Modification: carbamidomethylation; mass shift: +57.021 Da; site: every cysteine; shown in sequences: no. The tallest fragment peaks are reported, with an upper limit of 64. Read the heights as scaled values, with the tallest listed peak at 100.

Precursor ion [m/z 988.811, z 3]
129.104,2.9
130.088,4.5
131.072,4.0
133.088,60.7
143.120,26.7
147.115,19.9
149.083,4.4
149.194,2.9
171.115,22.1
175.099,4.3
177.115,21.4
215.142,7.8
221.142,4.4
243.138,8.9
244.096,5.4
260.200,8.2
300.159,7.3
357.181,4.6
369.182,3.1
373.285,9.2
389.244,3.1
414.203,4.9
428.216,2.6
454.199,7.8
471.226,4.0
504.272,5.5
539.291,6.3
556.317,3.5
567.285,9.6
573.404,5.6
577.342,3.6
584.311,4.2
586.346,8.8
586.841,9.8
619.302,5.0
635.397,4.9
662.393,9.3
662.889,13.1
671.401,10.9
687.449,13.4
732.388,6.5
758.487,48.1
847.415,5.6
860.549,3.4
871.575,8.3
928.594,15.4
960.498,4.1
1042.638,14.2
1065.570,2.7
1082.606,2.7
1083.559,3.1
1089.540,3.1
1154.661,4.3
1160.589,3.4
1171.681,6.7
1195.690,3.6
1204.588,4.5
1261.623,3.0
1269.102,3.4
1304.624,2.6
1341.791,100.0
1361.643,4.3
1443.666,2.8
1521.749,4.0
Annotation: {"y1 +K": 147.115, "y3 +LE": 389.244, "y4 +D": 504.272, "y5 +N(deam)": 619.302, "y6 +L": 732.388, "y7 +D": 847.415, "y8 +I": 960.498, "y9 +E": 1089.540, "y10 +A": 1160.589, "y11 +T": 1261.623, "y13 +PY": 1521.749, "y20^2+": 1204.588, "y21^2+ +E": 1269.102, "y22^2+ +A": 1304.624, "y23^2+ +N": 1361.643, "b2 +IE": 243.138, "b3 +N": 357.181, "b4 +A": 428.216, "b12": 1443.666, "y1-H2O": 129.104, "y1-NH3": 130.088, "a2": 215.142}
Ranked matches:
  IENAENEEMNRLPYTAEIDLN(deam)DLEK 98%
Modified residues: deamidation on N21
Elemental formula: C125H198N32O49S
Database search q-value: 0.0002
Stretches of unproven order: I1-E2, N6-L12, P13-Y14, L23-E24

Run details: Sample conditions: material: bacterial cells; medium: meat simulation medium; time: exponential growth phase. Digest: trypsin. Note that the data were acquired on Q Exactive HF-X with HCD fragmentation.